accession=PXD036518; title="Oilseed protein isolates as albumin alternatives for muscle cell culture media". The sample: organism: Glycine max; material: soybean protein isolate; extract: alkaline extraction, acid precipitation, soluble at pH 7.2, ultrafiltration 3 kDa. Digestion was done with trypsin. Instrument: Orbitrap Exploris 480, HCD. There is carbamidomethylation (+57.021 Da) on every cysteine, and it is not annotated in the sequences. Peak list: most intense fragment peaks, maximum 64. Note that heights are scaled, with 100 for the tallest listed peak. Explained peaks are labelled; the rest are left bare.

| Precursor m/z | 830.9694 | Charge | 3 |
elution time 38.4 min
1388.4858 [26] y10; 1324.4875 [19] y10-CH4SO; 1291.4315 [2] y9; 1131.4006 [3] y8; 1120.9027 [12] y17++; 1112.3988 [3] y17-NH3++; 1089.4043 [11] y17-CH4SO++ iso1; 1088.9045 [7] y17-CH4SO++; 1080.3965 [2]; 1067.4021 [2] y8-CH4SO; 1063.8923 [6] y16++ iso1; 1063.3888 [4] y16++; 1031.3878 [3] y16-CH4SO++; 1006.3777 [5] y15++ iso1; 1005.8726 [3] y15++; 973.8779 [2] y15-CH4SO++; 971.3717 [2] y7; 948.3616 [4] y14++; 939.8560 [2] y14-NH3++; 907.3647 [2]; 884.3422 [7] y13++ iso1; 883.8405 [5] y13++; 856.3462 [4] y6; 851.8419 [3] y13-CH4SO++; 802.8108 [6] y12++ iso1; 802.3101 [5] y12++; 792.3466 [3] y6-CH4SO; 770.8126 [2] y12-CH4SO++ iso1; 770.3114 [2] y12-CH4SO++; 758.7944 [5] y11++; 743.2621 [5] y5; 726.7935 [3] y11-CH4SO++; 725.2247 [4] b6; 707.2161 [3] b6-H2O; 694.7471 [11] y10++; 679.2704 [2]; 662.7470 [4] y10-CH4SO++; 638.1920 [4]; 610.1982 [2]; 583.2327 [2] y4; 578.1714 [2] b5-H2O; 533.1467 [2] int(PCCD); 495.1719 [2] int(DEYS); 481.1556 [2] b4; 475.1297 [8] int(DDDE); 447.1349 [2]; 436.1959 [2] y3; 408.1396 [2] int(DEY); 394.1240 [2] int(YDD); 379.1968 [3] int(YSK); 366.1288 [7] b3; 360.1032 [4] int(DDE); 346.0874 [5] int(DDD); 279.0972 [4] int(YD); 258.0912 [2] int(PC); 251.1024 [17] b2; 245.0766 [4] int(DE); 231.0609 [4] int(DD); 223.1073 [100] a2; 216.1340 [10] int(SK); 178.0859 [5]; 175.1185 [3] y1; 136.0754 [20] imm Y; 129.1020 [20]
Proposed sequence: SYDDDEYSKPCCDLCM[Oxidation]CTR
Match confidence: 99%
Alternative assignments: nothing close
Chemical formula: C97H147N27O40S5
Theoretical neutral mass: 2489.8902 Da
Explained intensity: 91%
Bond coverage: 16 of 18
Measured neutral mass: 2489.886 Da
Peptide ends: one end was not made by the enzyme